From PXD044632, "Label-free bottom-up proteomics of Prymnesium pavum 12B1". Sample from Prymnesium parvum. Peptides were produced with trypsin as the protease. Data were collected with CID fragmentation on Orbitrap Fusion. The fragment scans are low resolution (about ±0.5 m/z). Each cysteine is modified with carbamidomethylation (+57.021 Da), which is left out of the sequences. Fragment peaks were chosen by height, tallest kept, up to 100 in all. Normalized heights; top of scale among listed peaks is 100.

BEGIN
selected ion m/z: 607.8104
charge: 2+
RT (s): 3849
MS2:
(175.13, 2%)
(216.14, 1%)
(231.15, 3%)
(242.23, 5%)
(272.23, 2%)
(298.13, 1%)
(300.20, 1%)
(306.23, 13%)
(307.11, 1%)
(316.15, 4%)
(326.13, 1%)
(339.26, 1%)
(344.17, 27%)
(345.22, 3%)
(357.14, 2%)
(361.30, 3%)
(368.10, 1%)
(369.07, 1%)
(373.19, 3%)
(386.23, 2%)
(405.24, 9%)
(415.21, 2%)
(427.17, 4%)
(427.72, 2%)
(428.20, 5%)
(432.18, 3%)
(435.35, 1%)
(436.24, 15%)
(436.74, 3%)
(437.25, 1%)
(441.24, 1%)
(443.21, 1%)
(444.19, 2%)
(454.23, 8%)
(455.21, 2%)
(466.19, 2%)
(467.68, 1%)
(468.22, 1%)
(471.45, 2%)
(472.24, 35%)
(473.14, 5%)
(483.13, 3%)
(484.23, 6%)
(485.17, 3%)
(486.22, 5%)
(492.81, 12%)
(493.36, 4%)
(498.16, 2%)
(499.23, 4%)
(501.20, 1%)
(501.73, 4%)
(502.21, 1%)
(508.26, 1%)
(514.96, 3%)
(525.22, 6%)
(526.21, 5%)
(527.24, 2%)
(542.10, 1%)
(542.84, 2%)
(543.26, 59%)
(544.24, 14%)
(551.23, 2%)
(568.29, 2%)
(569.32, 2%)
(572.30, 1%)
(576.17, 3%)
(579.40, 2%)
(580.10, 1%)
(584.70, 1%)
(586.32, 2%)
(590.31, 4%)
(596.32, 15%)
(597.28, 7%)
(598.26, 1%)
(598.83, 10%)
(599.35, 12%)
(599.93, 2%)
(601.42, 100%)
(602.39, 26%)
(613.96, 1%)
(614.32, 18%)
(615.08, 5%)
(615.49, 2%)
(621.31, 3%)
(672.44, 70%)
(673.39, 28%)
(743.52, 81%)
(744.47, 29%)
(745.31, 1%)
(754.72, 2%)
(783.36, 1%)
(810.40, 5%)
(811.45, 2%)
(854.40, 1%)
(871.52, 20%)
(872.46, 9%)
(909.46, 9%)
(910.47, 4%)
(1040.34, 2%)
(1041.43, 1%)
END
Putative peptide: DDLQAAPVVMR - high, 99%
Mass error: -5.1 ppm
Protein match: phosphoenolpyruvate carboxylase (AB1Y20_013305, A0AB34IN59)
Protein positions: 568-578
Peak identities: 306.23 y2, 405.24 y3, 601.42 y5, 672.44 y6, 743.52 y7, 871.52 y8, 436.24 y8²⁺, 492.81 y9²⁺, 231.15 b2, 344.17 b3, 472.24 b4, 543.26 b5, 614.32 b6, 810.40 b8, 909.46 b9, 454.23 b4-H2O, 525.22 b5-H2O, 596.32 b6-H2O, 316.15 a3, 586.32 a6, 598.83 prec-H2O²⁺, 473.14 b4 iso1, 544.24 b5 iso1, 602.39 y5 iso1, 673.39 y6 iso1, 744.47 y7 iso1, 811.45 b8 iso1, 872.46 y8 iso1, 910.47 b9 iso1